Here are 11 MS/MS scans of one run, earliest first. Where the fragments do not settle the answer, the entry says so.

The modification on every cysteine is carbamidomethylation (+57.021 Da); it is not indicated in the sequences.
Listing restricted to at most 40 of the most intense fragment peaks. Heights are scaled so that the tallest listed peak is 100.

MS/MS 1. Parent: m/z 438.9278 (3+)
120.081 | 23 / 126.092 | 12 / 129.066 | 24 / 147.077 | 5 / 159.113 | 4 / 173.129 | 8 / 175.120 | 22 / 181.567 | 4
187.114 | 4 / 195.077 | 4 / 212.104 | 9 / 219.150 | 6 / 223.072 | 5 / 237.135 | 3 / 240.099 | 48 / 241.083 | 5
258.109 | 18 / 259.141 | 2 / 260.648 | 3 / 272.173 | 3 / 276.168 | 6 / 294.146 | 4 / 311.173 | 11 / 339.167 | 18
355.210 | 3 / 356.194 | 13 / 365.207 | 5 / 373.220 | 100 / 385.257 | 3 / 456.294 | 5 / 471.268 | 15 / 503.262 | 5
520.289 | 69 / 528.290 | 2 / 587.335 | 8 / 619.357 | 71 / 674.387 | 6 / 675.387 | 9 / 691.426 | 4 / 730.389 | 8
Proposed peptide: no peptide assigned

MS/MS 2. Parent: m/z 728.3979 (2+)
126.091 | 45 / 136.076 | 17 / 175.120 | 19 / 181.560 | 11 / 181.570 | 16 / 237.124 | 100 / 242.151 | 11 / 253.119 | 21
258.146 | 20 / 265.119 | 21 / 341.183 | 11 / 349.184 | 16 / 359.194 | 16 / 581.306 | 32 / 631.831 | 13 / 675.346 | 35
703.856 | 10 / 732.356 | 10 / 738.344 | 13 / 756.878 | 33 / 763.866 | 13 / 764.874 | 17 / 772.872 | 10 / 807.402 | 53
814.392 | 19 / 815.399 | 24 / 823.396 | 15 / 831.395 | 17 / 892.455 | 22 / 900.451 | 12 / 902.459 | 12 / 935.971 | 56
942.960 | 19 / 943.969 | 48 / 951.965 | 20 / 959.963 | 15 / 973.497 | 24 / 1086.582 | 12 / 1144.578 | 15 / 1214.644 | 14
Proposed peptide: LQQLAK(+42.01)EEEK(+42.01)R, probability 40%
Assigned peaks: 126.09 imm K(ac)-NH3, 175.12 y1, 242.15 b2, 732.36 y5, 902.46 y6, 973.50 y7, 1086.58 y8, 1214.64 y9

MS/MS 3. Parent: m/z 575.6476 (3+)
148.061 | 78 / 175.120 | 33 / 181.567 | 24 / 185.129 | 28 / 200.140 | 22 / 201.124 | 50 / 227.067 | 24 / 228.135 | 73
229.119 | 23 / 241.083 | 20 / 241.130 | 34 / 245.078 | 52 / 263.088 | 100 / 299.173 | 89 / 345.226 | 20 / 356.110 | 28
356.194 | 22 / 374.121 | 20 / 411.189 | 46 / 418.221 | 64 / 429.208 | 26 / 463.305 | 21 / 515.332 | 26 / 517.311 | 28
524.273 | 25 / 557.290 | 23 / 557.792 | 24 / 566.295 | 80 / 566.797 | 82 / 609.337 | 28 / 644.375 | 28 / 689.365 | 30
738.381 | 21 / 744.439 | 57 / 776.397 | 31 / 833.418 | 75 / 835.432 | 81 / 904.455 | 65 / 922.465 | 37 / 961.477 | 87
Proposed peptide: IHM(+15.99)GK(+42.01)QDLGK(+42.01)LQTR, probability 25%
Assigned peaks: 175.12 y1, 517.31 y4, 744.44 y6

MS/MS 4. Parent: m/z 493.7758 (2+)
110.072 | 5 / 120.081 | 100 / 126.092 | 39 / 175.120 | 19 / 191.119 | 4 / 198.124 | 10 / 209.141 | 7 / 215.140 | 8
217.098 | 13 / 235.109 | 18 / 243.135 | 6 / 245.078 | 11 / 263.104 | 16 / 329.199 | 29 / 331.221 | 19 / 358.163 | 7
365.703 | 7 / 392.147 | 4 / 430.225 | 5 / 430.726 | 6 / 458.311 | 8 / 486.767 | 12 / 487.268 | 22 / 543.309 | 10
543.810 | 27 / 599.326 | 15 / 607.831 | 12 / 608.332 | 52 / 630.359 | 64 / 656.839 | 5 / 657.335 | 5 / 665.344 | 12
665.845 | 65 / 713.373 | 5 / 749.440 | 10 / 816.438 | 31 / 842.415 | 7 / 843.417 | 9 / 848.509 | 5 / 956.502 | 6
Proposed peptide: K(+42.01)WGDK(+42.01)IR, probability 90%
Share of listed intensity explained: 27%
Bond coverage: 4 of 6
From protein: Multisite-specific tRNA:(cytosine-C(5))-methyltransferase (NCL1, P38205)
Order taken from the database: G3-D4, K5-I6
Assigned peaks: 126.09 imm K(ac)-NH3, 175.12 y1, 329.20 a2, 458.31 y3, 630.36 y5, 816.44 y6

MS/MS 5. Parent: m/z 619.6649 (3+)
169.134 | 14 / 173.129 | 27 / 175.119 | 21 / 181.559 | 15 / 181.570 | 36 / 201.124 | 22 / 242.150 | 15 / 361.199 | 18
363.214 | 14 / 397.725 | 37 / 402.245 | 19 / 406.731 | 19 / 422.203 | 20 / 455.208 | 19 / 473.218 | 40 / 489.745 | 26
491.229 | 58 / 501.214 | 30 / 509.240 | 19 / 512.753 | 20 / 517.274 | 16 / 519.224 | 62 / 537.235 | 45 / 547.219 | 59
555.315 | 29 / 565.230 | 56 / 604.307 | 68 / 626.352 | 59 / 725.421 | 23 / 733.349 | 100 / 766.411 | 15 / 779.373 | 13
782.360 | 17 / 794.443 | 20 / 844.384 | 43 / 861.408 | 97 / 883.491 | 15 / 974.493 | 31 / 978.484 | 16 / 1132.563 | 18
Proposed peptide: K(+42.01)VDK(+42.01)AVSALQESDNLR, probability 85%
Share of listed intensity explained: 51%
Bond coverage: 11 of 15
From protein: Protein BNI1 (BNI1, P41832)
Order taken from the database: K1-K4, N14-L15
Assigned peaks: 175.12 y1, 242.15 int. K(+42.01)A, 363.21 b6^2+, 397.73 b7-H2O^2+, 402.25 y3, 406.73 b7^2+, 422.20 y7-H2O^2+, 517.27 y4, 555.32 b4, 604.31 y5, 626.35 b5, 725.42 b6, 733.35 y6, 794.44 b7-H2O, 844.38 y7-NH3, 861.41 y7, 883.49 b8, 974.49 y8, 1132.56 y10

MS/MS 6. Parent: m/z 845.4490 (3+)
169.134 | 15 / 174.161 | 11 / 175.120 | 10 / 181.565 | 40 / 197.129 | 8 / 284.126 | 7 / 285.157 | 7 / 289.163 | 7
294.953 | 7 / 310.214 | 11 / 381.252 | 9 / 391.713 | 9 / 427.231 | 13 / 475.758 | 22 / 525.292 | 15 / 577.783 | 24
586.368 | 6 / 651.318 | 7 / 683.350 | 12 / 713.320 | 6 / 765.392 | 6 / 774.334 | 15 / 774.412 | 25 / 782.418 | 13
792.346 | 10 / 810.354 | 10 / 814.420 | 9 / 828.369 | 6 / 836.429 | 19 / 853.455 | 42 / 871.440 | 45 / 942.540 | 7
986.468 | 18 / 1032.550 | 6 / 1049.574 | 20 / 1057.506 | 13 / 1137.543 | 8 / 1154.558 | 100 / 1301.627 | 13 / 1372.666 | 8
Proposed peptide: (+42.01)-NKNNK(+42.01)VAPVLAFPADGPNNTVGGR, probability 40%; alternatively NK(+42.01)NNK(+42.01)VAPVLAFPADGPNNTVGGR, probability 20%
Too few site-determining ions to place the modification firmly.
Assigned peaks (first sequence): 169.13 int. PV-CO, 175.12 y1, 197.13 int. PV, 284.13 int. PAD, 285.16 b2, 289.16 y3, 310.21 int. PVL, 381.25 int. APVL, 391.71 b6^2+, 427.23 b7^2+, 475.76 b8^2+, 525.29 b9^2+, 577.78 y12^2+, 651.32 y13^2+, 683.35 b5, 765.39 b6-NH3, 782.42 b6, 814.42 y8, 836.43 b7-NH3, 853.46 b7, 871.44 y9, 986.47 y10, 1032.55 b9-NH3, 1049.57 b9, 1057.51 y11, 1154.56 y12, 1301.63 y13, 1372.67 y14

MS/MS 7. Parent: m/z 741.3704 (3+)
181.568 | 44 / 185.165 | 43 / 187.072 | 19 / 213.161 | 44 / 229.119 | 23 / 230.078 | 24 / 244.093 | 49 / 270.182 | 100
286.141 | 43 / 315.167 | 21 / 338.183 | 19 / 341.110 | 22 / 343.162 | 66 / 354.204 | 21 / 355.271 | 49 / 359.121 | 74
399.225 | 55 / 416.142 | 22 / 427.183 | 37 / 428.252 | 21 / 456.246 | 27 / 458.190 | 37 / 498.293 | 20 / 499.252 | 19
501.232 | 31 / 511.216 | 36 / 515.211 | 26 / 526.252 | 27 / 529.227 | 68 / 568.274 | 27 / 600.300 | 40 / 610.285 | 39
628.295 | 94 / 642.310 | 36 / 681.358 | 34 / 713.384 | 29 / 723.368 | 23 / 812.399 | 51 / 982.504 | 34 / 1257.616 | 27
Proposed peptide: MSEEHLELTK(+42.01)K(+42.01)MLTEYR, probability 35%
Assigned peaks: 338.18 y2, 568.27 y4, 681.36 y5, 812.40 y6, 982.50 y7

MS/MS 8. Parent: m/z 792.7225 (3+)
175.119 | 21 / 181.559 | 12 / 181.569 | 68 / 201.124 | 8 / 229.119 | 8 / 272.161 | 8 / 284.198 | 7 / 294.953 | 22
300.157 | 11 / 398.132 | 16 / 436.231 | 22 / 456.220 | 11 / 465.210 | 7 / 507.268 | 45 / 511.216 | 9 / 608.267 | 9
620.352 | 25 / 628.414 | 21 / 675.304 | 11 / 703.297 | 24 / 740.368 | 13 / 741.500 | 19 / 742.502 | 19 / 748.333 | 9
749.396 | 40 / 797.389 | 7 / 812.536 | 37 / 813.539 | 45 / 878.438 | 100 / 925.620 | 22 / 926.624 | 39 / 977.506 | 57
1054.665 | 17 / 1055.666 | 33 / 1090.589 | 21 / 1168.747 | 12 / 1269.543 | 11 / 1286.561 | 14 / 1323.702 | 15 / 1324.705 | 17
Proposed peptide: GNNK(+42.01)NK(+42.01)GSSDEALVEELANFR, probability 80%
Assigned peaks: 175.12 y1, 201.12 int. VE-CO, 229.12 int. VE, 284.20 int. ALV, 436.23 y3, 456.22 b4, 507.27 y4, 608.27 b11^2+, 620.35 y5, 740.37 b6, 749.40 y6, 797.39 b7, 878.44 y7, 977.51 y8, 1090.59 y9, 1269.54 b12-NH3, 1286.56 b12

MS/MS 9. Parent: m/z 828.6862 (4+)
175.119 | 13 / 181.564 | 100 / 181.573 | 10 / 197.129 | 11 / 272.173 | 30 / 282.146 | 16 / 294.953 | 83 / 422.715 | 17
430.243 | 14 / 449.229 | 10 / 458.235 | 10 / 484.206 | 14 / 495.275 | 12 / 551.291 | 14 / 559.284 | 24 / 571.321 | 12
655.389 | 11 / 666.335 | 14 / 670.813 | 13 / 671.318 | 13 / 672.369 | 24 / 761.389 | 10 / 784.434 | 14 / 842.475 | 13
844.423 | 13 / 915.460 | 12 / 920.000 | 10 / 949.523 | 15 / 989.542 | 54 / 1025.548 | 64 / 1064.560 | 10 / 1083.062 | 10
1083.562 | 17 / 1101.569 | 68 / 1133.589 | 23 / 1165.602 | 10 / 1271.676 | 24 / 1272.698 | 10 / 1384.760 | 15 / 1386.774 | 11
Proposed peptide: QATAEFLTALTDPNGFHLIK(+42.01)PGYENK(+42.01)VPR, probability 40%
Assigned peaks: 175.12 y1, 197.13 int. VP, 272.17 y2, 484.21 b5-NH3, 551.29 y9^2+, 655.39 y5, 666.34 int. PNGFHL, 761.39 b7, 784.43 y6, 844.42 b8-H2O, 915.46 b9-H2O, 920.00 y15^2+, 1025.55 y17^2+, 1083.06 y18^2+, 1083.56 y9-H2O, 1101.57 y9, 1133.59 y19^2+, 1271.68 y10, 1384.76 y11

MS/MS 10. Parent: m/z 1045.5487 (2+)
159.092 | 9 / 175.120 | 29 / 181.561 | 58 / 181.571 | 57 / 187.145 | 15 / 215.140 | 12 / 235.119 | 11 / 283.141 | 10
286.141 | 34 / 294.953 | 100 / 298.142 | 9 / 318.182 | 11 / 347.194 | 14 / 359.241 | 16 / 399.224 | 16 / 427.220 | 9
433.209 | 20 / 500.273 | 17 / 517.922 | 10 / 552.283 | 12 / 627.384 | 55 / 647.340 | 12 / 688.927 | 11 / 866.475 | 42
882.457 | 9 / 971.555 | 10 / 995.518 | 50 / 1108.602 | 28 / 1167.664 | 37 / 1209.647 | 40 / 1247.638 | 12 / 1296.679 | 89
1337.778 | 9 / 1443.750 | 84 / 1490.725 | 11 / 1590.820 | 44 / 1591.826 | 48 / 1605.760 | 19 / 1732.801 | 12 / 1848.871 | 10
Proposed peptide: TLDK(+42.01)FFSTIESSK(+42.01)YALR, probability 90%
Share of listed intensity explained: 56%
Bond coverage: 10 of 16
From protein: Ribosome quality control complex subunit 2 (RQC2, Q12532)
Order taken from the database: T1-L2, D3-K4, S11-Y14, A15-L16
Assigned peaks: 175.12 y1, 187.15 a2, 215.14 b2, 286.14 int. DK(+42.01), 318.18 int. K(+42.01)F, 359.24 y3, 399.22 int. LDK(+42.01), 433.21 int. DK(+42.01)F, 500.27 b4, 552.28 int. K(+42.01)FFS, 647.34 b5, 866.48 y7, 995.52 y8, 1108.60 y9, 1209.65 y10, 1296.68 y11, 1443.75 y12, 1590.82 y13, 1591.83 y13 iso1

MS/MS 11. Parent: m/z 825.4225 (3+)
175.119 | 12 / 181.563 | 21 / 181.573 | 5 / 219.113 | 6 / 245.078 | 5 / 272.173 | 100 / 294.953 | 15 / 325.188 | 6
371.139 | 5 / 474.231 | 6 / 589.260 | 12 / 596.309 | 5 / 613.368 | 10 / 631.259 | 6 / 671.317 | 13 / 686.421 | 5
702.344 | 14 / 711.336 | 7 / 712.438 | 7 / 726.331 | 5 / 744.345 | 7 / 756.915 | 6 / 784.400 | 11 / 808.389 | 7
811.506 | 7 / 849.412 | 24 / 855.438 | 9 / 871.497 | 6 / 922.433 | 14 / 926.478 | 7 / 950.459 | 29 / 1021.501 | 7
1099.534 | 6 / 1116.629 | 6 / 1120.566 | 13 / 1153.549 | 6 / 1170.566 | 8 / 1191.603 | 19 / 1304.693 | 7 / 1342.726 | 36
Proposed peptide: EDISK(+42.01)ELNQALAK(+42.01)TFIDSDPR, probability 85%
Share of listed intensity explained: 56%
Bond coverage: 13 of 20
From protein: Sister chromatid cohesion protein PDS5 (PDS5, Q04264)
Order taken from the database: E1-D2, I3-E6, L7-Q9, S18-D19
Assigned peaks: 175.12 y1, 245.08 b2, 272.17 y2, 474.23 y4, 589.26 y5, 596.31 y10^2+, 702.34 y6, 726.33 b6-H2O, 744.35 b6, 849.41 y7, 950.46 y8, 1099.53 b9, 1120.57 y9, 1153.55 b10-NH3, 1170.57 b10, 1191.60 y10, 1304.69 y11

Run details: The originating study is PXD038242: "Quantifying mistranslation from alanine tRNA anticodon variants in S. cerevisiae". The material is from Saccharomyces cerevisiae. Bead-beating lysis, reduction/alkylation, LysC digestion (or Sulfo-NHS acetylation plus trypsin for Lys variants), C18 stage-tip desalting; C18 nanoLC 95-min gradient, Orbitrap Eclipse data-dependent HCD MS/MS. Sample details: material: cells; medium: medium lacking leucine and uracil. Protease: trypsin. Instrument = Orbitrap Eclipse; fragmentation = HCD.